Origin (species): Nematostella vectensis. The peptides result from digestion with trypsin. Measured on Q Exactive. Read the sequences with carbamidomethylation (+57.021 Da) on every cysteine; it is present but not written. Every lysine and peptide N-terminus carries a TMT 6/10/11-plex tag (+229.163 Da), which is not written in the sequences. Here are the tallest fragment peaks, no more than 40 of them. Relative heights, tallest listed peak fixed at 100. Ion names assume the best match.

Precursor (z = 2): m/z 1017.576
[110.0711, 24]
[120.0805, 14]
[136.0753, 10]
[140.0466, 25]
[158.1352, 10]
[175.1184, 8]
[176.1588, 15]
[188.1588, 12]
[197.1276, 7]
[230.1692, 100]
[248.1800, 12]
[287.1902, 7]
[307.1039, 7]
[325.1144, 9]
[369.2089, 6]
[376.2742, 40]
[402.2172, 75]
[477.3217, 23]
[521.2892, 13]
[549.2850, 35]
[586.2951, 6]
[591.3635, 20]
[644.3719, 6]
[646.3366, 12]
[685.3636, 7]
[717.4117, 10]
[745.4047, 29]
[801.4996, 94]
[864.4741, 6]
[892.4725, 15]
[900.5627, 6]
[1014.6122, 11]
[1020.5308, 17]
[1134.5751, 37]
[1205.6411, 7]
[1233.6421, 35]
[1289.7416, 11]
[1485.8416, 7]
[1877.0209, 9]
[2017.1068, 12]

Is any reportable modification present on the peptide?
No, none to report.

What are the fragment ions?
  376.27 y1
  477.32 y2
  591.36 y3
  801.50 y5
  900.56 y6
  1014.61 y7
  1289.74 y9
  287.19 b1
  402.22 b2
  549.29 b3
  646.34 b4
  745.40 b5
  892.47 b6
  1020.53 b7
  1134.58 b8
  1233.64 b9
  521.29 a3
  717.41 a5
  864.47 a6
  1205.64 a9
  197.13 internal PV
  586.30 internal PVFQN
  685.36 internal PVFQNV
  120.08 F immonium
  230.17 cleaved tag

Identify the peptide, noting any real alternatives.
GDFPVFQNVPINTK
Estimated confidence: firm

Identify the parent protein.
Amine oxidase domain-containing protein (NEMVEDRAFT_v1g83698, A7RJG1), residues 95 to 108.

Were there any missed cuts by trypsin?
Zero missed sites.

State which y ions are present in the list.
y1, y2, y3, y5, y6, y7 and y9.